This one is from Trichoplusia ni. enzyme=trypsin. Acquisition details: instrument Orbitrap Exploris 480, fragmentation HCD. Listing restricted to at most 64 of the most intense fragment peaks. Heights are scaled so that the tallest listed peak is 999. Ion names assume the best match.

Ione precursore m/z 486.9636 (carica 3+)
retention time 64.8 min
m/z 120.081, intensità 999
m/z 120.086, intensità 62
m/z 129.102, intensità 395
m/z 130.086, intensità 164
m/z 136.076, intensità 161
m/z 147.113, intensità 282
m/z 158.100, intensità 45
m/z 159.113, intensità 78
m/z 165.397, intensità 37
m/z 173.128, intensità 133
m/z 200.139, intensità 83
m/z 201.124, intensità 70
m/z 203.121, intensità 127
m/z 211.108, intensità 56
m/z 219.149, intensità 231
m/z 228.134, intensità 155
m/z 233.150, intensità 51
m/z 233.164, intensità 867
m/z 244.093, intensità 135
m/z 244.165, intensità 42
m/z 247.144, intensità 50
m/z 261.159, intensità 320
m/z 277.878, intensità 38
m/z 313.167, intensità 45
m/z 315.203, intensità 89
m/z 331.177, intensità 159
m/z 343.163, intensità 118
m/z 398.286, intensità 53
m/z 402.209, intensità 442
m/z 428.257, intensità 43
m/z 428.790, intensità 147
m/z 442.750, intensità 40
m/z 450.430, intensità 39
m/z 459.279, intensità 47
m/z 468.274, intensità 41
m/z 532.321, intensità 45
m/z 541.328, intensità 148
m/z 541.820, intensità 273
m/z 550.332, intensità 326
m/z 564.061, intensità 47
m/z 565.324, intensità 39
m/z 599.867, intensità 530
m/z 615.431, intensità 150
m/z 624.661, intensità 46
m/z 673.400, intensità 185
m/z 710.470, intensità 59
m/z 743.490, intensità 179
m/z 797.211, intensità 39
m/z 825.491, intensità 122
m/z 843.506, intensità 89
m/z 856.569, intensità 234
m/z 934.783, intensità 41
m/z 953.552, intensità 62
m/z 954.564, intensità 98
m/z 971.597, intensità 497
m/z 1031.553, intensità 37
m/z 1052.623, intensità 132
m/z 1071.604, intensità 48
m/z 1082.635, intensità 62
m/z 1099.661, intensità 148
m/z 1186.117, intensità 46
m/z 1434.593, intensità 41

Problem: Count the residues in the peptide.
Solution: Residues: 12.

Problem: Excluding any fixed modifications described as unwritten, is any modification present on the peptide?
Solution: No, nothing to report.

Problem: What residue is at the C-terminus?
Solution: K (lysine).

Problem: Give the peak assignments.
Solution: 147.11 y1 +K | 615.43 y5 | 743.49 y6 +Q | 856.57 y7 +L | 428.79 y7 2+ | 971.60 y8 +D | 1099.66 y9 +Q | 550.33 y9 2+ | 599.87 y10 2+ +V | 673.40 y11 2+ +F | 261.16 b2 +LF | 1071.60 b9 | 129.10 y1-H2O | 130.09 y1-NH3 | 954.56 y8-NH3 | 1082.64 y9-NH3 | 541.33 y9-H2O 2+ | 541.82 y9-NH3 2+ | 233.16 a2 | 200.14 internal VQ-CO | 219.15 internal FV-CO | 228.13 internal VQ | 244.09 internal QD | 247.14 internal FV | 343.16 internal VQD | 398.29 internal RIK | 120.08 Imm-F

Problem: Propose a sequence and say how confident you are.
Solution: LFVQDLQARIKK
Conf.: almost certain, 99%
Other possibilities: none in contention

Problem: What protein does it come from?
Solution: Kinesin-like protein (LOC113504608, A0A7E5WR31), residues 805 to 816.

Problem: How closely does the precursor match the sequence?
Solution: The theoretical value, m/z 486.9646, yields a relative error of -2.0 ppm.